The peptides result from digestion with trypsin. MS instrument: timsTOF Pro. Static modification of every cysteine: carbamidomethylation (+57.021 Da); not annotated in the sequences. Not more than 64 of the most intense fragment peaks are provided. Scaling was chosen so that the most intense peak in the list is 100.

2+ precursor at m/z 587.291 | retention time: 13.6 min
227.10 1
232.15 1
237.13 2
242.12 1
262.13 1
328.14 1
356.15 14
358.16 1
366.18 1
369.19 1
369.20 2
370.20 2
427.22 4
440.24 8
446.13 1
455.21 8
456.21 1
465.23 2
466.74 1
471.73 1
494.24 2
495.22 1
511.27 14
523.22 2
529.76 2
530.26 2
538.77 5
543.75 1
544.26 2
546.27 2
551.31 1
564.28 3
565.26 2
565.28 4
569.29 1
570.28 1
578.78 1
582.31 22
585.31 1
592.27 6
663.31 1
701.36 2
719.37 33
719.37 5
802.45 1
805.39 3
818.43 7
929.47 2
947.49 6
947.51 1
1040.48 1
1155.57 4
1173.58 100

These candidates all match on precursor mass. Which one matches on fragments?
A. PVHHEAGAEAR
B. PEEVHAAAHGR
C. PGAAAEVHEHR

Answer: B
Number of matched b and y ions: 1 for A, 15 for B and 1 for C.

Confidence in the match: 99%
Assigned peaks: p at 1173.58; y7 at 719.37; y6 at 582.31; y5 at 511.27; b3 at 356.15; y4 at 440.24; b4 at 455.21; y8 at 818.43; b5 at 592.27; y9 at 947.49; y10²⁺ at 538.77; y6-NH3 at 565.28; a4 at 427.22; b8 at 805.39; a5 at 564.28; y10-NH3²⁺ at 530.26; int(VH) at 237.13; y5-NH3 at 494.24; y3 at 369.20; y9-H2O at 929.47; y10-H2O²⁺ at 529.76; int(EVH) at 366.18; int(EEVH) at 495.22; int(EEV) at 358.16; b6 at 663.31; b9²⁺ at 471.73; b2 at 227.10; a3 at 328.14; p-NH3²⁺ at 578.78